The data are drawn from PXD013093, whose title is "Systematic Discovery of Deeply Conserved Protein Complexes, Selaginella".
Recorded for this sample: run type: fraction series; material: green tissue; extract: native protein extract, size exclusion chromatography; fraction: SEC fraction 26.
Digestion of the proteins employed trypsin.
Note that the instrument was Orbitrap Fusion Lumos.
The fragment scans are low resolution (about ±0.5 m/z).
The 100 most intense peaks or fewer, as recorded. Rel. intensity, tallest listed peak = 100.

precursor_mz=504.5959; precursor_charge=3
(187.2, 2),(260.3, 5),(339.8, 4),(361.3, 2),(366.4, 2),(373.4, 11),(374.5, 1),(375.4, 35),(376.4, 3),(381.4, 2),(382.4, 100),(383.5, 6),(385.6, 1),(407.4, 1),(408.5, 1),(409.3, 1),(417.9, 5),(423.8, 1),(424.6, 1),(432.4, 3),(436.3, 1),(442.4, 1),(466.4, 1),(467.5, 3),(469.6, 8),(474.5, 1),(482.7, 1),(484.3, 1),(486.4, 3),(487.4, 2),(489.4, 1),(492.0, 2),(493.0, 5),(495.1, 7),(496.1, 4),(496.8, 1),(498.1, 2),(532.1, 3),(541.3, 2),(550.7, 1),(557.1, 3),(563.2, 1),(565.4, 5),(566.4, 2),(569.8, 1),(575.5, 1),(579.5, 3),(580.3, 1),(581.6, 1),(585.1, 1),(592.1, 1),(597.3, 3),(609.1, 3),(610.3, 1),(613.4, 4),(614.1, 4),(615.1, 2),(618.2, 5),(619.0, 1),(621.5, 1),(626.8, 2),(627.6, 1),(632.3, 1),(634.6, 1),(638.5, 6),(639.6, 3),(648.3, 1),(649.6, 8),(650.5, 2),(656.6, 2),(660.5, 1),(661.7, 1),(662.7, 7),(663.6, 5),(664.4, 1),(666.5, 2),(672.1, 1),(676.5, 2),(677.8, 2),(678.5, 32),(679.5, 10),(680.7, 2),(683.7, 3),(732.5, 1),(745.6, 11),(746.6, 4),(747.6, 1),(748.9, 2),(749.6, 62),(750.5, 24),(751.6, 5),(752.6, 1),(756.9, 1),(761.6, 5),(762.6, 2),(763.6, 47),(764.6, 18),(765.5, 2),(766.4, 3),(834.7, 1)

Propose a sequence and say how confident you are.
KAYSDLAPSFGDLK
Confidence in the match: 99%

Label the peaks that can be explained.
260.3: y2, 373.4: y7-H2O++, 375.4: y3 or b7++, 382.4: y7++, 417.9: y8++, 467.5: b9++, 565.4: b5, 566.4: b5 isotope, 579.5: y5, 580.3: y5 isotope, 666.5: y6, 678.5: b6, 679.5: b6 isotope, 745.6: y7-H2O, 746.6: y7-H2O isotope, 749.6: b7, 750.5: b7 isotope, 763.6: y7, 764.6: y7 isotope

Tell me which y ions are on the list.
y2, y5, y6, y7 and y8.

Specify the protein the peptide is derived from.
5-methyltetrahydropteroyltriglutamate--homocysteine S-methyltransferase (SELMODRAFT_171028, D8RFL9), residues 224 to 237 (other genes whose proteins hold it: 1).

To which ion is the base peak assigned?
The ion observed at m/z 382.4 is y7++. It represents the last 7 residues (PSFGDLK), charge 2+.